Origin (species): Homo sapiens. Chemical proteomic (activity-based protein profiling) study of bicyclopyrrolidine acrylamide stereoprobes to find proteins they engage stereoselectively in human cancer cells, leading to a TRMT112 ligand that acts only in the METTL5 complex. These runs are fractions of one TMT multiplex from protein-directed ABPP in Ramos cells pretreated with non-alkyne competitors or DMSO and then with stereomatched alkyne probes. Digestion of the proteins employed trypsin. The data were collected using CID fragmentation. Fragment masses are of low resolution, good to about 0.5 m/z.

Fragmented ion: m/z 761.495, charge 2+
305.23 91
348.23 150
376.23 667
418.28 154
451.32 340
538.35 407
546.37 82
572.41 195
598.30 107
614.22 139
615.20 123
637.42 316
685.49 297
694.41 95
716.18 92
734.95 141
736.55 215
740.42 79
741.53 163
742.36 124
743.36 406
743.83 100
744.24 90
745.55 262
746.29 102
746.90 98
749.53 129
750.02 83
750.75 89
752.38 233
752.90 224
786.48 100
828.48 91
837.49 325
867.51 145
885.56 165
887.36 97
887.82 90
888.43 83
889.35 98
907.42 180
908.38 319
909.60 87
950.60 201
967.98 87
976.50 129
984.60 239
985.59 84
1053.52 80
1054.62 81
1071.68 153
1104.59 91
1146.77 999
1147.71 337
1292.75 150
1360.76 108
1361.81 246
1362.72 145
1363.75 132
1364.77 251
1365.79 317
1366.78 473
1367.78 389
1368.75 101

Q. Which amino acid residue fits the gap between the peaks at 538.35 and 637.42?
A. The step is 99.07; valine (V) has residue mass 99.07 and matches it.

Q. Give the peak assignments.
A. 451.32 y1, 538.35 y2, 637.42 y3, 736.55 y4, 837.49 y5, 950.60 y6, 1146.77 y8, 376.23 b1, 572.41 b3, 685.49 b4, 786.48 b5, 885.56 b6, 984.60 b7, 1071.68 b8, 867.51 b6-H2O, 348.23 a1, 752.38 p-H2O++, 985.59 b7 M+1, 1147.71 y8 M+1

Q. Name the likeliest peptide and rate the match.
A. [TMTpro]-APVLTVVSK[TMTpro]
Reliability: near certain
Other contenders: none found

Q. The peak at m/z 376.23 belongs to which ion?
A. mz=376.23; ion=b1; description=the first residue (A), charge 1+